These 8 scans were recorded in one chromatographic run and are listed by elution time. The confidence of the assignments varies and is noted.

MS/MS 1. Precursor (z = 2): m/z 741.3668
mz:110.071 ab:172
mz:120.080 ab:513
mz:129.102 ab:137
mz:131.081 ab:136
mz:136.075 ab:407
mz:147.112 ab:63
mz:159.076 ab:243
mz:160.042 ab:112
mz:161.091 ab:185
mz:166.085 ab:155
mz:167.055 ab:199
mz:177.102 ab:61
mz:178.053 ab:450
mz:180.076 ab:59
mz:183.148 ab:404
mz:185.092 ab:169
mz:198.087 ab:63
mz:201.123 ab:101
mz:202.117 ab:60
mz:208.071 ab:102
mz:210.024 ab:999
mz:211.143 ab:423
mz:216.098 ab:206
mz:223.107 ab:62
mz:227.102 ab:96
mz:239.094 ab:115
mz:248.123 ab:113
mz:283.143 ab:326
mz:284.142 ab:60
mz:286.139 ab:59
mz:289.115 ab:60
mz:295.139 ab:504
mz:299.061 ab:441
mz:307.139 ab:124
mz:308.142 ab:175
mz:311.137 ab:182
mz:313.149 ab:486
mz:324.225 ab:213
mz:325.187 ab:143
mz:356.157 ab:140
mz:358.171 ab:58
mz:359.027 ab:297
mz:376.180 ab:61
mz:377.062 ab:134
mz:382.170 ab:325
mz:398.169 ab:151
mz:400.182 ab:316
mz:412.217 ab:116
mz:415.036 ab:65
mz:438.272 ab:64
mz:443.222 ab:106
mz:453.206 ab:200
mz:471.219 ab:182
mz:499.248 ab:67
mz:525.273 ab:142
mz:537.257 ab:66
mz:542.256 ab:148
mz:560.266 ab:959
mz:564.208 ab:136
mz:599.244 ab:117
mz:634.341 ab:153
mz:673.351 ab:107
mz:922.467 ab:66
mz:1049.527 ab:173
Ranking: {"YFSSNPIIPSQSAA": "confident"}
Intensity explained: 42%; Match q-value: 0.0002
What each peak is: 560.266 -> y6 | 120.080 -> F immonium | 295.139 -> internal-PSQ-H2O | 313.149 -> internal-PSQ | 136.075 -> Y immonium | 283.143 -> a2 | 400.182 -> internal-PSQS | 324.225 -> internal-PII | 161.091 -> y2 | 471.219 -> internal-PSQSA | 311.137 -> b2 | 398.169 -> b3 | 542.256 -> y6-H2O | 325.187 -> internal-NPI | 599.244 -> b5 | 412.217 -> internal-SNPI | 248.123 -> y3 | 673.351 -> y7 | 922.467 -> b8 | 438.272 -> internal-NPII | 376.180 -> y4 | 289.115 -> internal-SSN | 358.171 -> y4-H2O

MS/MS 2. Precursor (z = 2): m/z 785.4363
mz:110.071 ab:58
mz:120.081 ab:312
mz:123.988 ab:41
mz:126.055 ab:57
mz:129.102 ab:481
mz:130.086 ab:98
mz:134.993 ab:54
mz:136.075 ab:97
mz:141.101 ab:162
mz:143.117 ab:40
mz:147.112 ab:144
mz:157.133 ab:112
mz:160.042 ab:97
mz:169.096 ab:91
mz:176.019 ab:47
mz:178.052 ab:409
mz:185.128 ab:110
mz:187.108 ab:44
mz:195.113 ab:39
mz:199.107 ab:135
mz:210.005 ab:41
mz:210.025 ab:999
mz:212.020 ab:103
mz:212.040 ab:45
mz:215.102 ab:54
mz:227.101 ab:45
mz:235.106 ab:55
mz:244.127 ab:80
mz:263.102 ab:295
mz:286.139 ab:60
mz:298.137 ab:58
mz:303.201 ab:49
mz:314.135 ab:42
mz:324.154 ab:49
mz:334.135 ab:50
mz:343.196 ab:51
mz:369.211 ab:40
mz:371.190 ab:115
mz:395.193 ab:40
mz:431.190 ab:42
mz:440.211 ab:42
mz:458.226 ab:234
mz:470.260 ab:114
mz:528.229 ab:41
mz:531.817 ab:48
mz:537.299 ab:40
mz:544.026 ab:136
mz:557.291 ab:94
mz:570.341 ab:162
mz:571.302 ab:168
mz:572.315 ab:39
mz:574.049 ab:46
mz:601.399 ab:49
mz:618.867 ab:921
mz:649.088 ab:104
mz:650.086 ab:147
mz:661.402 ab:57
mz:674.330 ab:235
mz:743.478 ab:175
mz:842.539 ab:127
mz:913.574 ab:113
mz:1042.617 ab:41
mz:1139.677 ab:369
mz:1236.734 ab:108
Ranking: {"FDAPPEAVAAK[Carbamidomethyl]LGVK": "leaning"}
What each peak is: 618.867 -> y12²⁺ | 129.102 -> y1-H2O | 1139.677 -> y11 | 120.081 -> F immonium | 263.102 -> b2 | 743.478 -> y7 | 570.341 -> y11²⁺ | 147.112 -> y1 | 842.539 -> y8 | 371.190 -> internal-EAVA | 913.574 -> y9 | 1236.734 -> y12 | 130.086 -> y1-NH3 | 298.137 -> internal-PEA | 235.106 -> a2 | 334.135 -> b3 | 601.399 -> y5 | 303.201 -> y3 | 324.154 -> internal-PPE | 431.190 -> b4 | 1042.617 -> y10 | 395.193 -> internal-APPE

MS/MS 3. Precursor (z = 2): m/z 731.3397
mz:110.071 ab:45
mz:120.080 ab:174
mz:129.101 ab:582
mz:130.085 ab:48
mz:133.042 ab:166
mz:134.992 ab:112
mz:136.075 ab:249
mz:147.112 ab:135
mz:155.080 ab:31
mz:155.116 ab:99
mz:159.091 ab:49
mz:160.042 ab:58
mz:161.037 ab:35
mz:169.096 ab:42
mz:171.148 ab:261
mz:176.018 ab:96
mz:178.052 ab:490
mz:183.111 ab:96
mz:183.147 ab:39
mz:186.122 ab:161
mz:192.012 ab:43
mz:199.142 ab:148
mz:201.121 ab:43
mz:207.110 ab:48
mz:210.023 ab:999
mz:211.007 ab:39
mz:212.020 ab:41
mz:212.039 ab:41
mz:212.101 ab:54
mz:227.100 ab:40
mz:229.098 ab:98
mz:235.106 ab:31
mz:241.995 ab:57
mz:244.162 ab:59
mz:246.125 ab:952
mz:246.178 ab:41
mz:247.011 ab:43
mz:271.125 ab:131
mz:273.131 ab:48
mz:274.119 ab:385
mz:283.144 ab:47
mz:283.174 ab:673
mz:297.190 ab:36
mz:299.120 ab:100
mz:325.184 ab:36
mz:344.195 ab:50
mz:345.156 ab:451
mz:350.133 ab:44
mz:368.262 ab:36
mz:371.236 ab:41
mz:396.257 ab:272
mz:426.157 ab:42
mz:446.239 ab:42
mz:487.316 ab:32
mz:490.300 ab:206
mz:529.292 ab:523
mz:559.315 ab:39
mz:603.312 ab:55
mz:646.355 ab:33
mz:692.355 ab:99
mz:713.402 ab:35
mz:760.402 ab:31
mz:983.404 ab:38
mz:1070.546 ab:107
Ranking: no confident match

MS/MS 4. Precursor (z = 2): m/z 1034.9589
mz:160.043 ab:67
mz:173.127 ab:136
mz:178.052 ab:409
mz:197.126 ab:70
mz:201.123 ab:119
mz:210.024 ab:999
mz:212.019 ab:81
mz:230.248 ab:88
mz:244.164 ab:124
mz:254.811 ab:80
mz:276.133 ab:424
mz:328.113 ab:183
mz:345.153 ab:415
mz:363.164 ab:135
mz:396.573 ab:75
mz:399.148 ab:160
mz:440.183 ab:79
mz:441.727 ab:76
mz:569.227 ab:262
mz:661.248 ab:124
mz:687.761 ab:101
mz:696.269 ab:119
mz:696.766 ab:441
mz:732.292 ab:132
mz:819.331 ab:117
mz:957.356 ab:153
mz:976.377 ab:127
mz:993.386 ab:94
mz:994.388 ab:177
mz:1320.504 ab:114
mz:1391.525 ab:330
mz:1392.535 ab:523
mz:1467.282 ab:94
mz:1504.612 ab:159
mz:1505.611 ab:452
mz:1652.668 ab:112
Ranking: {"SGSAHEYSSSPDDAIFQSLA": "fairly confident"}
Intensity explained: 26%; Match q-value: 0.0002
What each peak is: 1392.535 -> b14 iso1 | 1391.525 -> b14 | 569.227 -> b6 | 1504.612 -> b15 | 732.292 -> b7 | 696.269 -> b14²⁺ | 819.331 -> b8 | 1320.504 -> b13 | 993.386 -> b10 | 440.183 -> b5

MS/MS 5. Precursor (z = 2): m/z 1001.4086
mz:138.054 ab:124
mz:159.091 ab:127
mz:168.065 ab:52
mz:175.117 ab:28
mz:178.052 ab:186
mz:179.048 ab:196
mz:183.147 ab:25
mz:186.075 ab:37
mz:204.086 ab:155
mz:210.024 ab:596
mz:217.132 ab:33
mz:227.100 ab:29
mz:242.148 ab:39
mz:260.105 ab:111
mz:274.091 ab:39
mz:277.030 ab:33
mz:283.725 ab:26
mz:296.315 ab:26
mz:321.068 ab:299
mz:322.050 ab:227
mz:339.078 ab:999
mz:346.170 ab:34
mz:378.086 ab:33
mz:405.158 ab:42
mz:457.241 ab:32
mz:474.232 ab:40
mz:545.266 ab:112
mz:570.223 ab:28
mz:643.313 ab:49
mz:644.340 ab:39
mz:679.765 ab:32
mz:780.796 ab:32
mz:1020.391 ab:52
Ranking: {"LQSGAWGC[Carbamidomethyl]C[Carbamidomethyl]PFTQAVC[Carbamidomethyl]C[Carbamidomethyl]": "fairly confident"}
Intensity explained: 52%; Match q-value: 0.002
What each peak is: 339.078 -> y2 | 321.068 -> y2-H2O | 179.048 -> y1 | 159.091 -> W immonium | 545.266 -> internal-PFTQA | 1020.391 -> b9 | 643.313 -> b6 | 405.158 -> internal-C[Carbamidomethyl]PF | 474.232 -> internal-PFTQ | 242.148 -> b2 | 378.086 -> internal-GC[Carbamidomethyl]C[Carbamidomethyl] | 457.241 -> b5

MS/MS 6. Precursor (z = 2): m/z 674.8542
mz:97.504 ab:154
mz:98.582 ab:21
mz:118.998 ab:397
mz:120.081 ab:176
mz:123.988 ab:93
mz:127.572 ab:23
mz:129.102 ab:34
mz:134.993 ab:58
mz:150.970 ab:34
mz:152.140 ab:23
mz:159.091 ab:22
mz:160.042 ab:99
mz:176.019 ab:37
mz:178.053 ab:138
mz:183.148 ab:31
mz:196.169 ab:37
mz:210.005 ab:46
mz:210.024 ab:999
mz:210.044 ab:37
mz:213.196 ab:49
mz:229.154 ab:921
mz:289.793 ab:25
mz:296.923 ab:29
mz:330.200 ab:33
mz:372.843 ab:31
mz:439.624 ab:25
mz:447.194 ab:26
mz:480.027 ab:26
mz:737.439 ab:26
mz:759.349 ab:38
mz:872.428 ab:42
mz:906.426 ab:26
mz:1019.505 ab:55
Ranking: {"KGLSEEDIFTPL": "leaning"}
What each peak is: 229.154 -> y2 | 120.081 -> F immonium | 1019.505 -> b9 | 872.428 -> b8 | 759.349 -> b7 | 330.200 -> y3

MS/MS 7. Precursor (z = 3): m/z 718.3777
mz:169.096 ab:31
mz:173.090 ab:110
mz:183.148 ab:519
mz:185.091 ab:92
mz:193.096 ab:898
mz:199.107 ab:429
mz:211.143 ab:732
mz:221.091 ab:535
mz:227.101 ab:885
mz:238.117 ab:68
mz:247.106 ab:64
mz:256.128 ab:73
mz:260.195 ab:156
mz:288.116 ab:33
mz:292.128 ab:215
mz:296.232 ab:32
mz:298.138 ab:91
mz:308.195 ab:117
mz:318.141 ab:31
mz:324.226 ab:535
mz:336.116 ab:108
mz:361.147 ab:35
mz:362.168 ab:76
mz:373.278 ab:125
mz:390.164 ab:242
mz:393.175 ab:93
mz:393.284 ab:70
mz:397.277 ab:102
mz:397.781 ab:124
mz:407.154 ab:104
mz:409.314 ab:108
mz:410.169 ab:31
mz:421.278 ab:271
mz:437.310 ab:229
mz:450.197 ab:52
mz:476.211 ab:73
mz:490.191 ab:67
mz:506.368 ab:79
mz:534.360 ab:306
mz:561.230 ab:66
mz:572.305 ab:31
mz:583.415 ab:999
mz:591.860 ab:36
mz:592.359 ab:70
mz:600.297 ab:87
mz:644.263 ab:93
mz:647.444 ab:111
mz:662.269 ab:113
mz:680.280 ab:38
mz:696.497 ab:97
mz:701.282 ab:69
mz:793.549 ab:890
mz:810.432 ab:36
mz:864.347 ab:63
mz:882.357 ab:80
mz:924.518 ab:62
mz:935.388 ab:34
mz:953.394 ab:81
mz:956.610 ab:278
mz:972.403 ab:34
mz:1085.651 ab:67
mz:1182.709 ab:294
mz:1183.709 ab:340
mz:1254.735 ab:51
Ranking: {"GYATTADGYAPEYPLPLIIK": "confident"}
Intensity explained: 87%; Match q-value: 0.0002
What each peak is: 583.415 -> y5 | 193.096 -> a2 | 793.549 -> y7 | 227.101 -> internal-PE | 211.143 -> internal-PL | 324.226 -> internal-LPL | 221.091 -> b2 | 183.148 -> internal-PL-CO | 199.107 -> internal-PE-CO | 1183.709 -> y10 iso1 | 534.360 -> internal-PLPLI | 1182.709 -> y10 | 956.610 -> y8 | 421.278 -> internal-PLPL | 390.164 -> internal-PEY | 437.310 -> internal-LPLI | 292.128 -> b3 | 260.195 -> y2 | 373.278 -> y3 | 308.195 -> internal-PLP | 662.269 -> b7-H2O | 647.444 -> internal-PLPLII | 173.090 -> internal-AT | 336.116 -> internal-DGY | 407.154 -> internal-ADGY | 397.277 -> y7²⁺ | 696.497 -> y6 | 393.175 -> b4 | 298.138 -> internal-APE | 600.297 -> internal-PEYPL | 953.394 -> b10-H2O | 882.357 -> b9-H2O | 476.211 -> b5-H2O | 1085.651 -> y9 | 680.280 -> b7 | 591.860 -> y10²⁺ | 288.116 -> internal-TAD | 169.096 -> internal-AP

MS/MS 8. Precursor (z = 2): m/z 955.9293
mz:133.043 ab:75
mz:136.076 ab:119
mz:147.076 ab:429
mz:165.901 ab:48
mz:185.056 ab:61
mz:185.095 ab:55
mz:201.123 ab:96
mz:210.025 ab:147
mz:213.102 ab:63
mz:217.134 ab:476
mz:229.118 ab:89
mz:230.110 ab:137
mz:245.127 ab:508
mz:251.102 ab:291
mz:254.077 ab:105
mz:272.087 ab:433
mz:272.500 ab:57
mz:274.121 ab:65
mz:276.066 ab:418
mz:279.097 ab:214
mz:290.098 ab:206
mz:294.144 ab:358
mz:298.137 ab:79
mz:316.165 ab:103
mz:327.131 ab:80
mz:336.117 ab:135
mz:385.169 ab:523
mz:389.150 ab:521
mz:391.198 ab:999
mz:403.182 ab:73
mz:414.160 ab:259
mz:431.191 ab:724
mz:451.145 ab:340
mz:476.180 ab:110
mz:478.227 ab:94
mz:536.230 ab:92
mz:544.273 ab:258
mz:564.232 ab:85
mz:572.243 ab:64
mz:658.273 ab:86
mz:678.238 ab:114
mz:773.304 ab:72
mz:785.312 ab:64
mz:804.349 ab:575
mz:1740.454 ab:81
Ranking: {"DYGDLPFADIPNDSPFQ": "confident"}
Intensity explained: 52%; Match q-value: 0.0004
What each peak is: 391.198 -> y3 | 431.191 -> internal-PFAD | 804.349 -> y7 | 147.076 -> y1 | 294.144 -> y2 | 451.145 -> b4 | 251.102 -> a2 | 414.160 -> internal-PNDS | 544.273 -> internal-PFADI | 279.097 -> b2 | 336.117 -> b3 | 136.076 -> Y immonium | 316.165 -> internal-PFA | 478.227 -> y4 | 536.230 -> a5 | 564.232 -> b5 | 327.131 -> internal-PND

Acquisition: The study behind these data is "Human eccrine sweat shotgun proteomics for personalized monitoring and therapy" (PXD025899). Sampled organism(s): Homo sapiens. Sample details: run type: pooled QC. Peptides were produced with trypsin as the protease. The instrument was Q Exactive Plus, and the fragmentation method was HCD.